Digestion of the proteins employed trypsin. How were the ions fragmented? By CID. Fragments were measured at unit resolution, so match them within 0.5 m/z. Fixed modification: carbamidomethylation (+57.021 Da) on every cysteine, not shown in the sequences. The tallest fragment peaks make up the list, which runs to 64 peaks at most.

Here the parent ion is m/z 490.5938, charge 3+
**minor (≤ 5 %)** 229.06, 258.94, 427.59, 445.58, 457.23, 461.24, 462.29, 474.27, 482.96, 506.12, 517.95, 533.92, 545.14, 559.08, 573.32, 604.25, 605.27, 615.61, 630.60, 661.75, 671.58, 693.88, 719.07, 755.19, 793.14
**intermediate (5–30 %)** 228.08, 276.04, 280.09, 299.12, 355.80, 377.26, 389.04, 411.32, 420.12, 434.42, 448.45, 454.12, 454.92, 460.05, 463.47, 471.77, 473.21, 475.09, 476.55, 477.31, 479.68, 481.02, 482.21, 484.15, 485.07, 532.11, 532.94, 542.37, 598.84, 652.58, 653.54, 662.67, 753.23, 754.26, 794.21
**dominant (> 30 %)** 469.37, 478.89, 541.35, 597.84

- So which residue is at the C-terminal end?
  Residue: lysine (K).

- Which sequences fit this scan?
  1. M[Oxidation]QLEIELHALEK | fairly confident, 85%
2. M[Oxidation]QLEIEIHALEK | doubtful, 15%
The I/L forms fit the peaks equally well.

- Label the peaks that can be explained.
  355.80 y6²⁺ | 420.12 y7²⁺ | 541.35 y9²⁺ or b9²⁺ | 597.84 y10²⁺ or b10²⁺

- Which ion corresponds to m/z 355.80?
  mz=355.80; ion=y6²⁺; description=the last 6 residues (LHALEK), charge 2+

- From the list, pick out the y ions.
  y6 and y7.

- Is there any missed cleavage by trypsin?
  There are none.